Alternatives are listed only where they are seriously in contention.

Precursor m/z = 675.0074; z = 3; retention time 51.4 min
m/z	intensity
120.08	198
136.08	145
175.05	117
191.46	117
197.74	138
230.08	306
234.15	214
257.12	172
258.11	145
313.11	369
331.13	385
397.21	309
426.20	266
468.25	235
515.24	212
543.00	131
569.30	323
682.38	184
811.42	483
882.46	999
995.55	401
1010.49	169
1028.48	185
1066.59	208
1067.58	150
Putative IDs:
  DNTLAGEAGQALAELTAYSK, probability 99%
Elemental formula: C86H139N23O33; Calculated mass: 2021.9906 Da; Share of listed intensity explained: 84%; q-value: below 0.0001; Protein match: Methyl-accepting chemotaxis protein (C3Y92_13485, A0A4P6HPY8); Protein positions: 89-108; Observed mass: 2022.000 Da; Order not fixed by the main ion series: D1-N2, L4-A5, G6-Q10, S19-K20
Peaks accounted for:
m/z 136.08: imm Y
m/z 230.08: b2
m/z 234.15: y2
m/z 257.12: int. AGQ
m/z 258.11: int. AGE
m/z 313.11: b3-H2O
m/z 331.13: b3
m/z 397.21: y3
m/z 426.20: b4-H2O
m/z 468.25: y4
m/z 515.24: b5
m/z 569.30: y5
m/z 682.38: y6
m/z 811.42: y7
m/z 882.46: y8
m/z 995.55: y9
m/z 1028.48: b11
m/z 1066.59: y10

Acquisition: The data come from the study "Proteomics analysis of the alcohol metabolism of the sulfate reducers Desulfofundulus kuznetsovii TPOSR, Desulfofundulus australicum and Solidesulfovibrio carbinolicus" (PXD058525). The sample: material: cells; genotype: wild type; treatment: electron donor: methanol; dose: 20 mM; medium: sulfate basal medium with cobalt and vitamin B12; time: mid-exponential phase. Protease: trypsin. Which instrument and fragmentation? Orbitrap Exploris 480 and HCD.